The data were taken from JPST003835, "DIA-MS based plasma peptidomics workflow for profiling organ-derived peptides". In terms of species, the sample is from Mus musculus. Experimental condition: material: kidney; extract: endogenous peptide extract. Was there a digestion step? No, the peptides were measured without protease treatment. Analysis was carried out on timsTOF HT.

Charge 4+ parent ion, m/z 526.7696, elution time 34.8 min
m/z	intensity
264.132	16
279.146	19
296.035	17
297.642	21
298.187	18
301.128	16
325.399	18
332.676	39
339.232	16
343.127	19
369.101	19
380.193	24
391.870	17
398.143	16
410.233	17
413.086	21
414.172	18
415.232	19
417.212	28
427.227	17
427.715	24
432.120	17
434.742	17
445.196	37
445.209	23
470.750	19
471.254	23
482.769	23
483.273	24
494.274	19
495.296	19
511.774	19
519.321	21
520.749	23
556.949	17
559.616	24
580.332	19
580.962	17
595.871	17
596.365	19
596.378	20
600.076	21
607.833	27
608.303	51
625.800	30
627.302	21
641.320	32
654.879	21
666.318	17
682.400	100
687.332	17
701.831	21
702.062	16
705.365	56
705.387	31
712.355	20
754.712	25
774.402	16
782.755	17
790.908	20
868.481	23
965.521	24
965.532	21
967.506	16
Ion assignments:
y5²⁺ 298.187
internal-ELH 380.193
y7²⁺ 434.742
b4 445.196
internal-PPSY 445.209
y8²⁺ 483.273
y6 682.400
y12²⁺ 705.365
y7 868.481
y8 965.532
Match: SDLELHPPSYPWSHRGLL
Estimated probability: 0.90
Other candidates: none close
Elemental formula: C97H142N26O27
Error: -2.1 ppm
Intensity explained: 23%
From protein: Cytochrome c1, heme protein, mitochondrial (Cyc1, Q9D0M3)
Organism: Mus musculus
Residues the ladder does not order: S1-E4, L5-H6, P7-Y10, H14-L18